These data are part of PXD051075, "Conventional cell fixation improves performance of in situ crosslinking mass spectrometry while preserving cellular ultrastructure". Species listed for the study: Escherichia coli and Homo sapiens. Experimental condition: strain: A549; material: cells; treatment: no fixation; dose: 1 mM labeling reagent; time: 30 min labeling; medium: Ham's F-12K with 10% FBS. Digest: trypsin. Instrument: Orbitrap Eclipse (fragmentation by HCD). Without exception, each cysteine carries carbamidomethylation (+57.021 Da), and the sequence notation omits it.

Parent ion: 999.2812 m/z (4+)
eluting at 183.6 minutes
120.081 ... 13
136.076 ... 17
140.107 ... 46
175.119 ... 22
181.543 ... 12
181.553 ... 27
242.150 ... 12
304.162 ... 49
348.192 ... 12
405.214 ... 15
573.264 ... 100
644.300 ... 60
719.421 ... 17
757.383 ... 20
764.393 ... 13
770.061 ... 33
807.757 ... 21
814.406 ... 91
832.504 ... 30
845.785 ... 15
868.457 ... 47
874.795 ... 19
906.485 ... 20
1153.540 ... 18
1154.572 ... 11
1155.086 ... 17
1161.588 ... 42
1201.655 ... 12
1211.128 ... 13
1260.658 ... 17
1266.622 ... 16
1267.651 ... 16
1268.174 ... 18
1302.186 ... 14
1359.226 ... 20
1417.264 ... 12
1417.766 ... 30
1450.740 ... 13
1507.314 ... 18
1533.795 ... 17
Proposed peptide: AGLLHNILPSQSTDLHHSVGTELLSLVYK[+56.0262]GIAPGDER
Reliability: 40%
Precursor neutral mass: 3993.096 Da
Identified fragments: immonium Y at 136.08, y1 at 175.12, b3 at 242.15, y2 at 304.16, int. YK[+56.0262] at 348.19, int. YK[+56.0262]G at 405.21, y5 at 573.26, y6 at 644.30, b7 at 719.42, y7 at 757.38, b22³⁺ at 770.06, b23³⁺ at 807.76, y8 at 814.41, b8 at 832.50, y10 at 1161.59, b23²⁺ at 1211.13, y11 at 1260.66, b25-H2O²⁺ at 1302.19, b26-NH3²⁺ at 1359.23, b27²⁺ at 1417.26, b27²⁺ isotope at 1417.77